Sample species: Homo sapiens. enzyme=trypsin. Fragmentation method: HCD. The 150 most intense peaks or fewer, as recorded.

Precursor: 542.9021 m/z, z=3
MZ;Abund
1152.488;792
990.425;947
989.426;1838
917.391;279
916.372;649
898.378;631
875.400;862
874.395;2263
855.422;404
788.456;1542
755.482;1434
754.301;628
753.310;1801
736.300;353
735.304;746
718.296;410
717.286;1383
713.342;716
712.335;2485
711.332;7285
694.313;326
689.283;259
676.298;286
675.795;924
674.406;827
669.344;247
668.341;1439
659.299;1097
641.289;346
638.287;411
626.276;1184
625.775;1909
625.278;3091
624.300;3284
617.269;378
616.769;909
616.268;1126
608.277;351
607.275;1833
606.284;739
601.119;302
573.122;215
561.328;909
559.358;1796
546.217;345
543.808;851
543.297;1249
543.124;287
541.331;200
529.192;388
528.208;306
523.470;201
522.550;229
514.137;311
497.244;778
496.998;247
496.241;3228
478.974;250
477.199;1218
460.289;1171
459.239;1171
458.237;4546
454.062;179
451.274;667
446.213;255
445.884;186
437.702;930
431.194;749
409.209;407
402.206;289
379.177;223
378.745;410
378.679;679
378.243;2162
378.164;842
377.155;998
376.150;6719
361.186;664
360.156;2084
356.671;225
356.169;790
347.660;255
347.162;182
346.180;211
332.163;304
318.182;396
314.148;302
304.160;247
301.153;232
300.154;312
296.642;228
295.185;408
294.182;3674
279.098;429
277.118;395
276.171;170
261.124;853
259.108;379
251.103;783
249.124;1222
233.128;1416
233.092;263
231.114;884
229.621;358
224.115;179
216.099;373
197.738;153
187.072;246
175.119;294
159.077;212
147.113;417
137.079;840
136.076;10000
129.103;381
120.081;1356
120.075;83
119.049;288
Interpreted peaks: [(147.11, "y1"), (294.18, "y2"), (409.21, "y3"), (496.24, "y4"), (624.30, "y5"), (711.33, "y6"), (356.17, "y6++"), (874.40, "y7"), (437.70, "y7++"), (989.43, "y8"), (1152.49, "y9"), (625.28, "y10++"), (675.80, "y11++"), (277.12, "b2"), (378.16, "b3"), (638.29, "b5"), (753.31, "b6"), (916.37, "b7"), (129.10, "y1-H2O"), (276.17, "y2-H2O"), (606.28, "y5-H2O"), (607.28, "y5-NH3"), (347.16, "y6-H2O++"), (347.66, "y6-NH3++"), (616.27, "y10-H2O++"), (259.11, "b2-H2O"), (360.16, "b3-H2O"), (735.30, "b6-H2O"), (249.12, "a2"), (216.10, "int. SQ"), (233.09, "int. YS-H2O"), (233.13, "int. PY-CO"), (251.10, "int. YS"), (261.12, "int. PY"), (279.10, "int. YD"), (376.15, "int. PYD"), (477.20, "int. TPYD"), (529.19, "int. YDYS"), (754.30, "int. PYDYSQ"), (120.08, "imm. F"), (136.08, "imm. Y"), (137.08, "imm. Y 13C"), (295.19, "y2 13C"), (356.67, "y6++ 13C"), (377.16, "int. PYD 13C"), (497.24, "y4 13C"), (608.28, "y5-NH3 13C"), (616.77, "y10-H2O++ 13C"), (617.27, "y10-H2O++ 13C2"), (625.78, "y10++ 13C"), (626.28, "y10++ 13C2"), (676.30, "y11++ 13C"), (712.34, "y6 13C"), (713.34, "y6 13C2"), (736.30, "b6-H2O 13C"), (875.40, "y7 13C"), (990.43, "y8 13C")]
Sequence: EFTPYDYSQSDFK
Conf.: secure
Lower-ranked matches: none
Molecular formula: C75H99N15O26
Monoisotopic mass: 1625.6886 Da
Mass error: -2.5 ppm
Explained intensity: 69%
Cleavages seen: 11 of 12
Source protein: Exosome complex component 10 (EXOSC10, Q01780)
Location: 814-826
Protein's organism: Homo sapiens